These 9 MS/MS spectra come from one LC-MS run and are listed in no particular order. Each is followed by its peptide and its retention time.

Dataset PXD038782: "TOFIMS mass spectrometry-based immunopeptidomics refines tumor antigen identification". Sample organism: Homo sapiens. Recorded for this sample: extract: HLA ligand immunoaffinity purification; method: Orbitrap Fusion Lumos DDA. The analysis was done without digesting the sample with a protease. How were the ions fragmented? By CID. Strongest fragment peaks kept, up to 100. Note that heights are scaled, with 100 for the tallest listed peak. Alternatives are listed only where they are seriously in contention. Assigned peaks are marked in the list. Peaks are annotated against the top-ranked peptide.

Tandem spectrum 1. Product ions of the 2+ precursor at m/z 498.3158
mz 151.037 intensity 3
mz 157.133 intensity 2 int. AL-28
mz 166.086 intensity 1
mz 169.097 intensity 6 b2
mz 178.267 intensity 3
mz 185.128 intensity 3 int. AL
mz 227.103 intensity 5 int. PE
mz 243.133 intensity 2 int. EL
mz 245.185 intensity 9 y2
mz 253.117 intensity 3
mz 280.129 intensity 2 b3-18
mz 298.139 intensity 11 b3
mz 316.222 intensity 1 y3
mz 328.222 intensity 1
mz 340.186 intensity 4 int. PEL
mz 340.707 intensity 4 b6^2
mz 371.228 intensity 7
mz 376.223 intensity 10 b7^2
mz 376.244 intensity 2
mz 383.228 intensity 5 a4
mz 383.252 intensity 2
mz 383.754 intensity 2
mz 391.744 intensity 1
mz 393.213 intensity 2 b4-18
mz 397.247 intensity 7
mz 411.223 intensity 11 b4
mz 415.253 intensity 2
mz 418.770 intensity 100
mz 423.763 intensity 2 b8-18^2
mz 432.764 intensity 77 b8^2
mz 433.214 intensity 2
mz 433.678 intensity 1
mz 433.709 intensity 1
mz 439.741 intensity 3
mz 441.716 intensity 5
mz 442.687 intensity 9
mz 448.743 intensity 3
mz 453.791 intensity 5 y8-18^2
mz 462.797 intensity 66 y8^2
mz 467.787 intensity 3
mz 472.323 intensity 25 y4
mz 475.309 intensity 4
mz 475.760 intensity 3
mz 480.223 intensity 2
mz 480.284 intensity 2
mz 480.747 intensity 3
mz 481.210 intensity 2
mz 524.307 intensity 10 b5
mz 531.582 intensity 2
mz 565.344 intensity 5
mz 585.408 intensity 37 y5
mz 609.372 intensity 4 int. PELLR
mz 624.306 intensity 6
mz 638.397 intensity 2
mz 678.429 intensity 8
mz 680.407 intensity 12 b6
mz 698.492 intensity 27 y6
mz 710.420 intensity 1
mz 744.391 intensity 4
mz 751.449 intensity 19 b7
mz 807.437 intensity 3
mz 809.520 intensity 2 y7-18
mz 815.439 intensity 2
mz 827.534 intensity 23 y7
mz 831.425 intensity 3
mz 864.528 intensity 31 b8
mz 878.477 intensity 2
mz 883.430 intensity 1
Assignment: APELLRALL (0.99)
tR = 69.7 min

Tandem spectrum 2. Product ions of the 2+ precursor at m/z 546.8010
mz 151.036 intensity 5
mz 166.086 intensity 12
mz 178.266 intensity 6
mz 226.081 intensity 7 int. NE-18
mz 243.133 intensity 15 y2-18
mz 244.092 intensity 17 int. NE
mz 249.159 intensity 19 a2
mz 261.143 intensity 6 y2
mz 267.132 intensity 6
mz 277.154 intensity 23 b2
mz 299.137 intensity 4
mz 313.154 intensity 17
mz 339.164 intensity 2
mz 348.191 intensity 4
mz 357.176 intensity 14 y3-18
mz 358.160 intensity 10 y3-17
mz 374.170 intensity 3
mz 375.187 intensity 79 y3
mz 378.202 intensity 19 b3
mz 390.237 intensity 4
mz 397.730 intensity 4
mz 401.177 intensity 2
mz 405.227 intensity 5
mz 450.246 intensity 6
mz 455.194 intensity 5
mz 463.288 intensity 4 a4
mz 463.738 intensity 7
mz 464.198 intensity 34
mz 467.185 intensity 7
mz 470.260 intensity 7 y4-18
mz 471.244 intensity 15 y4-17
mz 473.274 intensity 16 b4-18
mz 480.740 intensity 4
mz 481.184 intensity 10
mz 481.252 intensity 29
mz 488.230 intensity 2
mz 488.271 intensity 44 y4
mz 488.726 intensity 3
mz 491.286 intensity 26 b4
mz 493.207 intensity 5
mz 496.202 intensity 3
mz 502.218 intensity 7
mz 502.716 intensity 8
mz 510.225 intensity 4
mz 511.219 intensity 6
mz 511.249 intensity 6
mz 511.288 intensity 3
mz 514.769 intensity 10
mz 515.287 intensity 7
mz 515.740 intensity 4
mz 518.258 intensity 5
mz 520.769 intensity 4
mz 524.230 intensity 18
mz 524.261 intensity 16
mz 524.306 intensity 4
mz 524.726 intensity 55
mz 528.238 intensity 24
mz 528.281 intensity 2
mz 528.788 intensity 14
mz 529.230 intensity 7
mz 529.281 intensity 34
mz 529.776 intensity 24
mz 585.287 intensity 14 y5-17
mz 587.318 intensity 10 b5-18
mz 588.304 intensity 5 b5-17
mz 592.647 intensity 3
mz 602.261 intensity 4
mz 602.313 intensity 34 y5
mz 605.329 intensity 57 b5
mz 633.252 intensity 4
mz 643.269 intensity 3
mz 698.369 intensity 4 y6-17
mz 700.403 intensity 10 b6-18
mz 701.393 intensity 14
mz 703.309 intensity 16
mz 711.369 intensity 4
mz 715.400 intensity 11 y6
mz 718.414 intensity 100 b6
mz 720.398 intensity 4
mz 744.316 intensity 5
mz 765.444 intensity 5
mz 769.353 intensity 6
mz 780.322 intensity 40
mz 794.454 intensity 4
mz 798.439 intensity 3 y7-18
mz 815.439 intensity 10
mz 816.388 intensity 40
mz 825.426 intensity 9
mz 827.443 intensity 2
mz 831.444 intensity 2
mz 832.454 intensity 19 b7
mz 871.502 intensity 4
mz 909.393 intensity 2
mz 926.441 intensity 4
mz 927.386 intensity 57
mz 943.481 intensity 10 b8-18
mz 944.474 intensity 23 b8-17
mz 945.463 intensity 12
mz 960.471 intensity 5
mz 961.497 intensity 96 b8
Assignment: IYTLNLNEL (0.99)
tR = 77.5 min

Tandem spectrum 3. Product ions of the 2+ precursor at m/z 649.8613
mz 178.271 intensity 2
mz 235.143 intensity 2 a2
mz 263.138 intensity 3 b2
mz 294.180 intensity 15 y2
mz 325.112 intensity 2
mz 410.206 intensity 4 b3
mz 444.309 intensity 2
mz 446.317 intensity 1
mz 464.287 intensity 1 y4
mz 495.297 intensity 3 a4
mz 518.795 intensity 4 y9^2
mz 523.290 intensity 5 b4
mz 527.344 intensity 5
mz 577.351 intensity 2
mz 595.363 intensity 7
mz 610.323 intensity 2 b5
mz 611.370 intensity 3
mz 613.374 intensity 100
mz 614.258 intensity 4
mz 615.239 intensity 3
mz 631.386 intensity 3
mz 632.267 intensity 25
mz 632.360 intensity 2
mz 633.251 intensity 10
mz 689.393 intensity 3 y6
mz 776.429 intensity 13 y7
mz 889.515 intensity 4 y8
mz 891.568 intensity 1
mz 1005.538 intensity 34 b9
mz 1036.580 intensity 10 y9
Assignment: VYFISPQGLKF (0.99)
tR = 73.3 min

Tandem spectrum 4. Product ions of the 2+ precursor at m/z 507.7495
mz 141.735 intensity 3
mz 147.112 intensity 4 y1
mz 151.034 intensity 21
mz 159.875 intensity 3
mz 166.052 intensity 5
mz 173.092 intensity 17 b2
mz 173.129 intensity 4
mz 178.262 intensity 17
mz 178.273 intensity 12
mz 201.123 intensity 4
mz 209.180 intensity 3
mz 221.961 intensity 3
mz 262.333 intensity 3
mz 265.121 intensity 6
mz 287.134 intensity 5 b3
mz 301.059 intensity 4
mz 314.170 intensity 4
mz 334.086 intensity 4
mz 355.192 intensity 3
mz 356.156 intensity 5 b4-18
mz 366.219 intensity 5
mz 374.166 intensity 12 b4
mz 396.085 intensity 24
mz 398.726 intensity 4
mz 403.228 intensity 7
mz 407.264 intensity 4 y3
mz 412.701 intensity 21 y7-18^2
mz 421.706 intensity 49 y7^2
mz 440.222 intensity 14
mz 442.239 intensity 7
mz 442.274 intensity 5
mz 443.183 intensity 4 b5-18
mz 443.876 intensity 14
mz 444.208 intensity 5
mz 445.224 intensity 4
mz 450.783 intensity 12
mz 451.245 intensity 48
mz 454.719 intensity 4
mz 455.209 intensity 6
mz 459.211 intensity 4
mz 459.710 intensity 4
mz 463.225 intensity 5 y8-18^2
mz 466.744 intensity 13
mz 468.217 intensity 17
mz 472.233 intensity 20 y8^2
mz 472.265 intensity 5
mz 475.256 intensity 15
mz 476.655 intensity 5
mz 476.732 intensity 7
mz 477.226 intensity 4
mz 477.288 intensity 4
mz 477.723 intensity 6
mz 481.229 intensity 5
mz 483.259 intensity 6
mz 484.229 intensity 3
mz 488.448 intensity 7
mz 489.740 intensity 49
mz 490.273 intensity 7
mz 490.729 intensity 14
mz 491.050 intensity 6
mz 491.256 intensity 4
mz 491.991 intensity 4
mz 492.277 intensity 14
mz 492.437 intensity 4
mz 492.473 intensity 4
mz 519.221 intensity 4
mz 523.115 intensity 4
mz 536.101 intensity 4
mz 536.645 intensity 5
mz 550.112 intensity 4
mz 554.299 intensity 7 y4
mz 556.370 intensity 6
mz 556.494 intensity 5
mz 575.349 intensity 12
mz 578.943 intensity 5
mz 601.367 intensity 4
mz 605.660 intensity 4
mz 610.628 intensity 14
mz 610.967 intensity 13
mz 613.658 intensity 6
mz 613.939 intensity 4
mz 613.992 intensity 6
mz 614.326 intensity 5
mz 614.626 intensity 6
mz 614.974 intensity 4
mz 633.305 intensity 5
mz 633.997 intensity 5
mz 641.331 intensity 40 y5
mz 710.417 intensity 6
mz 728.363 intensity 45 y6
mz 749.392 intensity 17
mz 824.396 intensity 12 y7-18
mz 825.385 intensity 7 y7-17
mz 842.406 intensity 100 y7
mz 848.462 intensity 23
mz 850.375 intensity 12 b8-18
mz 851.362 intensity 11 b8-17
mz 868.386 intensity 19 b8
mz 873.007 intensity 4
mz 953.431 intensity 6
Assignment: ATNSSM[Oxidation]FLK (0.99)
tR = 27.3 min

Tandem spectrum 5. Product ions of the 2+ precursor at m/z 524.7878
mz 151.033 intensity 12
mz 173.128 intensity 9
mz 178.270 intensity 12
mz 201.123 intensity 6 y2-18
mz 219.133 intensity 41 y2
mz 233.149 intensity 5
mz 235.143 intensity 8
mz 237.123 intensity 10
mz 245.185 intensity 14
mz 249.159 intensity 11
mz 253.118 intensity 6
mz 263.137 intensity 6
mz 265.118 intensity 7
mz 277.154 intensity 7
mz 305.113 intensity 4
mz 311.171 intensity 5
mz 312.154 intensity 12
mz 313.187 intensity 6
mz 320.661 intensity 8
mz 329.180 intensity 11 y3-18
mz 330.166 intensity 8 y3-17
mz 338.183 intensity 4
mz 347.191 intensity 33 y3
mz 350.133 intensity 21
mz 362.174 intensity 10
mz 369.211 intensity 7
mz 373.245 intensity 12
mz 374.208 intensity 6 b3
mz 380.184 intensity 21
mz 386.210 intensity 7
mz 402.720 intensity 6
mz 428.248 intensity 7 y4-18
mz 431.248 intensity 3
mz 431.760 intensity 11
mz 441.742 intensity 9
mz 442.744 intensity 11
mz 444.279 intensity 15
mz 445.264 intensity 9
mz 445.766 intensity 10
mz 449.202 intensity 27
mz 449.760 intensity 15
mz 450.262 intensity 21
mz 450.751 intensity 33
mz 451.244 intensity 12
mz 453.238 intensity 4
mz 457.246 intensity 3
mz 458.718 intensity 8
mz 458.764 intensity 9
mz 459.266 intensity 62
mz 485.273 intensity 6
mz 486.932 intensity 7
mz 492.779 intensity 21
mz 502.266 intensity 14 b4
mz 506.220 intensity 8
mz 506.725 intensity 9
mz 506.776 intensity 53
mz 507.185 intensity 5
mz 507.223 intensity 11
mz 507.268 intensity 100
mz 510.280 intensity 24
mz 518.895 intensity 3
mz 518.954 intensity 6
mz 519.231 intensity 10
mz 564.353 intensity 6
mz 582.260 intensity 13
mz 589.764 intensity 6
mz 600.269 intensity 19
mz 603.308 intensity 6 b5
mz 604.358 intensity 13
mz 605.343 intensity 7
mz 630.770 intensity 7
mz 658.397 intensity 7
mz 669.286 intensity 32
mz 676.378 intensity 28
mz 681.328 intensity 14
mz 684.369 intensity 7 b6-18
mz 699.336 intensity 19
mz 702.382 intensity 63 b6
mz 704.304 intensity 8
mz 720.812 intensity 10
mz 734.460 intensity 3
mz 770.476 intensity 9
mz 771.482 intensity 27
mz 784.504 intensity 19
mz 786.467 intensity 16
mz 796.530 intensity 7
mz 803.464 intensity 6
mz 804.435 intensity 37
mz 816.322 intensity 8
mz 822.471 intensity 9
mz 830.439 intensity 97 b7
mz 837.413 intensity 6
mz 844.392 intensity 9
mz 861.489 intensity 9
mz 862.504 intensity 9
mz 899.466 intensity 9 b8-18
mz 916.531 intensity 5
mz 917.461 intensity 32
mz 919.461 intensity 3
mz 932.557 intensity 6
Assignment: YPLQTVQSI (0.99)
Probably mixed in: DAYVGYM[Oxidation]TI, charge 2, m/z 524.74; its peaks: 233.149 [y2], 350.133 [b3], 380.184 [y3], 449.202 [b4], 506.220 [b5], 600.269 [y5], 669.286 [b6], 699.336 [y6], 816.322 [b7]
tR = 59.0 min

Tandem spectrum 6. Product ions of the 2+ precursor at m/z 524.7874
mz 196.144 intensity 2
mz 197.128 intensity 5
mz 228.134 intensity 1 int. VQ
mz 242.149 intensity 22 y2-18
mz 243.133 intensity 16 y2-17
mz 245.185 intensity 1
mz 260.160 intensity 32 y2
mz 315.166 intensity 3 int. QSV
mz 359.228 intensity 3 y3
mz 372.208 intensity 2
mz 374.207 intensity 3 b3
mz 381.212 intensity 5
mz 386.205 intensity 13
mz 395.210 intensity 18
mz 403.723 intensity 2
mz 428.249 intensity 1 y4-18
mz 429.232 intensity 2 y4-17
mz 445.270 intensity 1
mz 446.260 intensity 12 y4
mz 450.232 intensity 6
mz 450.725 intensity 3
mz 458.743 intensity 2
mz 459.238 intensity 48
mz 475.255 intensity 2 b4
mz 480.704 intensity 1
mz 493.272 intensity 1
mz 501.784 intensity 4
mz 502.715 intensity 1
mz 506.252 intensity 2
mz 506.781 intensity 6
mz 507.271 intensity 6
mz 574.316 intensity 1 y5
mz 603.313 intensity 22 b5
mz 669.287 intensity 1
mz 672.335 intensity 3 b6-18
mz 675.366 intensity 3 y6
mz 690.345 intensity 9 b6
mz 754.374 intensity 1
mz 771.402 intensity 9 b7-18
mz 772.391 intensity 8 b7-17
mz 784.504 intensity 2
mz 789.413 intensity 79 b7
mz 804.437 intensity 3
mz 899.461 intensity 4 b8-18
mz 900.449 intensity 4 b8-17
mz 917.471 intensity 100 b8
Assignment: LPYTQSVQI (0.95)
tR = 59.4 min

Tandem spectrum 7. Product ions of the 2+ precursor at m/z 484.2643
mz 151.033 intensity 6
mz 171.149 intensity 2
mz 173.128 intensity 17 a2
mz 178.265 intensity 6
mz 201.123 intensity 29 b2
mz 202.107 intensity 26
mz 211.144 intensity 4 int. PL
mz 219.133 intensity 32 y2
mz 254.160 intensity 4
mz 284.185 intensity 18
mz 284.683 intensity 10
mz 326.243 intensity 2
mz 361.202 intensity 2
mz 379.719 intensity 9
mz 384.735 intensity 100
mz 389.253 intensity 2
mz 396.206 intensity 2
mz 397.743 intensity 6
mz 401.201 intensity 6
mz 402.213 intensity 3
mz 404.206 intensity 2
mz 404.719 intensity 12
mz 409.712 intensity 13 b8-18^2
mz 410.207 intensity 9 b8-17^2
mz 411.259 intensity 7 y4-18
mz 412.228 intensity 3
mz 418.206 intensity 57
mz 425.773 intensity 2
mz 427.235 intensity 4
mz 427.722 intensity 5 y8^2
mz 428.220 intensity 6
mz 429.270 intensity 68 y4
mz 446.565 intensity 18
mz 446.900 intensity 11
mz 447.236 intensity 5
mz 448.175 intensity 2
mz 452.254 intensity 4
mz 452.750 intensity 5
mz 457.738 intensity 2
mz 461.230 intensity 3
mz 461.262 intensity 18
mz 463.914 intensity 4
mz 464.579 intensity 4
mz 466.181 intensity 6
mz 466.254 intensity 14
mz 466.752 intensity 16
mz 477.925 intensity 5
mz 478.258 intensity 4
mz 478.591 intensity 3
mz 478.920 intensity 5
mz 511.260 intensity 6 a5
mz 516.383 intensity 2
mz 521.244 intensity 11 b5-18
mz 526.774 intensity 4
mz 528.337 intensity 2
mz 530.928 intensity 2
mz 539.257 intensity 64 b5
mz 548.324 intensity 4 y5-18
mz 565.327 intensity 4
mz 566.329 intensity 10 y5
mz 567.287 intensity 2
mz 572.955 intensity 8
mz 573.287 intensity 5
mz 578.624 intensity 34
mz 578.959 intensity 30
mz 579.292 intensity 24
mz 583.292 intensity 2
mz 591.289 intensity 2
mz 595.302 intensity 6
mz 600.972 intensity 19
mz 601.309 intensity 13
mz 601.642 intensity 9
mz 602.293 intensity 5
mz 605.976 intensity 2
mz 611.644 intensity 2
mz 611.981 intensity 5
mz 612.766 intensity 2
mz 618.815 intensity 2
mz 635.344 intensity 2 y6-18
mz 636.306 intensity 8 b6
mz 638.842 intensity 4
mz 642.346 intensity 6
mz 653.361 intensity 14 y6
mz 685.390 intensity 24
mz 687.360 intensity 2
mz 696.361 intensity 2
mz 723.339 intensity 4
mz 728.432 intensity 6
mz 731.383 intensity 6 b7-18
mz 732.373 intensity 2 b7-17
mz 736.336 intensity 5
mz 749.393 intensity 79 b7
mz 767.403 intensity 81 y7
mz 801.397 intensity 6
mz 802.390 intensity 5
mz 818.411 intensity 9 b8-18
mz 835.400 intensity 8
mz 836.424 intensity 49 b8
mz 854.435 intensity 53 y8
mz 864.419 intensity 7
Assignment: ISNSHPLSL (0.99)
tR = 38.2 min

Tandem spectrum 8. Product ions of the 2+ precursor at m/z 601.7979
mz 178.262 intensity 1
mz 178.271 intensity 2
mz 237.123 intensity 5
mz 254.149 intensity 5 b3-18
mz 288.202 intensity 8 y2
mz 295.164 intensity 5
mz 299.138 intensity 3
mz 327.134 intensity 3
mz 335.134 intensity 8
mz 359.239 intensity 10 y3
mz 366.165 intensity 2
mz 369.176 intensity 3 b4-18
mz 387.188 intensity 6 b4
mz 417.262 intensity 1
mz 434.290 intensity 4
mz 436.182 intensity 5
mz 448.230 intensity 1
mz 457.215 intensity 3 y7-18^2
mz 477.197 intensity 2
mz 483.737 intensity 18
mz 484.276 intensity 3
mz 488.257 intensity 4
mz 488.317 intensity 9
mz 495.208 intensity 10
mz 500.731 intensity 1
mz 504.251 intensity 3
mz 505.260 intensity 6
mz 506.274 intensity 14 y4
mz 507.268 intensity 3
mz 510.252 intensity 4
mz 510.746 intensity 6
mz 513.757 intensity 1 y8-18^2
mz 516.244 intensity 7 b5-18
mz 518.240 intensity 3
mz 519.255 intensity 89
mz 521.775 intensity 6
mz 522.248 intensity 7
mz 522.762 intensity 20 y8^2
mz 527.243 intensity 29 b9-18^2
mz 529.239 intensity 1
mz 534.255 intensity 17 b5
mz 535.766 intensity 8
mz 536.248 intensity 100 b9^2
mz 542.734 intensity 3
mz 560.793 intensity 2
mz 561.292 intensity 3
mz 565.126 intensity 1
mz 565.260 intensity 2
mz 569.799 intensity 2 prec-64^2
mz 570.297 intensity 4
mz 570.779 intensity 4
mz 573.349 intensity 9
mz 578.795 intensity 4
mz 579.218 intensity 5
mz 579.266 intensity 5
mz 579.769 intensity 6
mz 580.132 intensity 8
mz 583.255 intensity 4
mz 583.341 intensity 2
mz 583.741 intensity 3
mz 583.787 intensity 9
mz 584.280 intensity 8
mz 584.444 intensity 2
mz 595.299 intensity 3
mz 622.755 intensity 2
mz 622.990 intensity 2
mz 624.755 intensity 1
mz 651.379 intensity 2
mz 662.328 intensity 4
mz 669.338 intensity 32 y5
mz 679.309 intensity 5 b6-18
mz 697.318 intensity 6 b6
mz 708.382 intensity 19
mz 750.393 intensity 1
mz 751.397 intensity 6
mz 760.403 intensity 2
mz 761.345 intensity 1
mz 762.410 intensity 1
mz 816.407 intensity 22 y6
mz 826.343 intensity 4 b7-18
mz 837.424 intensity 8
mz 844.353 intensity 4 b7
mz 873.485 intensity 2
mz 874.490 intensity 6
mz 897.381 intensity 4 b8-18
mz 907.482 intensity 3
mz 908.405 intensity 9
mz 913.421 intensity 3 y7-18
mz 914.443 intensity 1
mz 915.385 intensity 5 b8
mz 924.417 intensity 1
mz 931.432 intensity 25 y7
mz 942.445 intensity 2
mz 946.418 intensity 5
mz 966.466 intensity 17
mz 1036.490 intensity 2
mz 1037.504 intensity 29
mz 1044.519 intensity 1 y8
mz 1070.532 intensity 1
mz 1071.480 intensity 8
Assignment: GTLDFYM[Oxidation]ARL (0.99)
Probably mixed in: RYQFIEEAF, charge 2, m/z 601.80; its peaks: 237.123 [y2], 366.165 [y3], 448.230 [b3], 495.208 [y4], 595.299 [b4], 708.382 [b5], 837.424 [b6], 966.466 [b7], 1037.504 [b8]
tR = 61.4 min

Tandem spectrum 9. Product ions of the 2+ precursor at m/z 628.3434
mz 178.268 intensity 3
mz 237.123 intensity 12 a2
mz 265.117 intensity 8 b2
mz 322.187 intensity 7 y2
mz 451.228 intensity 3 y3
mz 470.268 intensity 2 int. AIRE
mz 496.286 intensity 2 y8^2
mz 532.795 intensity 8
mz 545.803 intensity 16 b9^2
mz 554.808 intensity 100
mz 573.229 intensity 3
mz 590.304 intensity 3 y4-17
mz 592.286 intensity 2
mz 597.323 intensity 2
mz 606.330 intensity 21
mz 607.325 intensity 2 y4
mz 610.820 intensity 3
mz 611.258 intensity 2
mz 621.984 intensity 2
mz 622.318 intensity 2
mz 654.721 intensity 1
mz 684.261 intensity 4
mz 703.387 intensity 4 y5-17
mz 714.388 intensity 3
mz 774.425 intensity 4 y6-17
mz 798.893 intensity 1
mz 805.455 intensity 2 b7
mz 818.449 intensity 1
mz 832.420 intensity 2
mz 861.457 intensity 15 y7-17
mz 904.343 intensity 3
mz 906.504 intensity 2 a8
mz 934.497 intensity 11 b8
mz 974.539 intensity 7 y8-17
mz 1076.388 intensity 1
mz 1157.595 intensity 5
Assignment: TYISAIRERF (0.99)
tR = 48.8 min